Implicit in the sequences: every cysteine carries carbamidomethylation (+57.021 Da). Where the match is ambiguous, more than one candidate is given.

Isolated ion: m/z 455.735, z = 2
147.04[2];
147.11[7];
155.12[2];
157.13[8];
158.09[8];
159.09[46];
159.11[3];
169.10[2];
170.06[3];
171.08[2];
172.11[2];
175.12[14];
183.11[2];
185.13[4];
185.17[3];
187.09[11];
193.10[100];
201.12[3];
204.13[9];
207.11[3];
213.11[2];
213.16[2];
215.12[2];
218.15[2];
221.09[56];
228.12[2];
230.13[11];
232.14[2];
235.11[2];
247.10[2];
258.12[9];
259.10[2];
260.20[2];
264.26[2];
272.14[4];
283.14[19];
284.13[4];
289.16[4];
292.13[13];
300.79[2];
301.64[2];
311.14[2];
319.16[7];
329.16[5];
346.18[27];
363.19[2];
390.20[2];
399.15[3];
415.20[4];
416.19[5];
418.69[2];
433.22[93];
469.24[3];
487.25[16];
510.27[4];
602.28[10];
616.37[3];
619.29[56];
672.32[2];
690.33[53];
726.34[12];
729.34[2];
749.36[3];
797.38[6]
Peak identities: {"175.12": "y1", "510.27": "y4", "726.34": "y6", "797.38": "y7", "185.13": "b2", "158.09": "y1-NH3", "157.13": "a2"}
Suggested sequence: LASEFSTR
Confidence: 90%
Elemental formula: C39H63N11O14; Calculated monoisotopic mass: 909.4556 Da; Bonds covered: 4 of 7; Protein: Interferon regulatory factor 2 binding protein 2 (Irf2bp2, A0A8I5ZR43); Measured neutral mass: 909.455 Da
Probable co-eluting peptide: GYAWSGGGR, charge 2, m/z 455.71; its peaks: b2 221.09, y2 232.14, y3 289.16, b3 292.13, y4 346.18, y5 433.22, y6 619.29, y7 690.33

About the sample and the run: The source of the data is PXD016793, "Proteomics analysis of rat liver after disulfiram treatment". Source species: Rattus norvegicus. The proteins had been digested by trypsin. Tandem mass spectra were obtained on Q Exactive by means of HCD fragmentation.